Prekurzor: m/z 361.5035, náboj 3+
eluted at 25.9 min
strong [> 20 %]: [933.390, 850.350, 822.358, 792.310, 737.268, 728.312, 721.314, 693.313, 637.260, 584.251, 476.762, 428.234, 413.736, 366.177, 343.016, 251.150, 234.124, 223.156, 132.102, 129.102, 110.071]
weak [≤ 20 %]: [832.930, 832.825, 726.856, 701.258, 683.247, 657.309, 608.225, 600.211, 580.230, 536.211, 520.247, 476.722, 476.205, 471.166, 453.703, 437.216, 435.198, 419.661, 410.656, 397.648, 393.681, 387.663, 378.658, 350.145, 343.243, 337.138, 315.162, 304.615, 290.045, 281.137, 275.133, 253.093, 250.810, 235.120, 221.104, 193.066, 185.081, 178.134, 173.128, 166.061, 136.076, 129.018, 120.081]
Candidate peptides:
  LHDAM[Oxidation]HETL | 0.99
Modifications: oxidation on M5
Calculated mass: 1081.4862 Da
Precursor error: +2.2 ppm
Share of listed intensity explained: 42%
Bond coverage: 7 of 8
Protein: Collagen alpha-3(VI) chain (COL6A3, P12111)
Species: Homo sapiens
Order not fixed by the main ion series: L1-H2
Assigned peaks: 132.102 (y1); 251.150 (b2); 366.177 (b3); 437.216 (b4); 584.251 (b5); 721.314 (b6); 850.350 (b7); 476.205 (b8 2+); 657.309 (b6-CH4SO); 933.390 (b8-H2O); 223.156 (a2); 693.313 (a6); 822.358 (a7); 471.166 (internal HDAM[Oxidation]); 110.071 (Imm-H)

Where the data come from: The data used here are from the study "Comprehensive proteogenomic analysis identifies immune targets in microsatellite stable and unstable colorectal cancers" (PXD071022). The sample was obtained from Homo sapiens. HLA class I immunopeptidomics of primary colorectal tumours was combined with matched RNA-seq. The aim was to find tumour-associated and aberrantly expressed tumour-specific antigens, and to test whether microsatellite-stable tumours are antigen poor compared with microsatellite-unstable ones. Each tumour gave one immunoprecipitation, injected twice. Sample details: material: primary tumor tissue (colon); clinical group: colorectal adenocarcinoma; extract: HLA class I peptides (W6/32 immunoprecipitation). The peptides went into the measurement without being digested by a protease. Instrument | Orbitrap Ascend.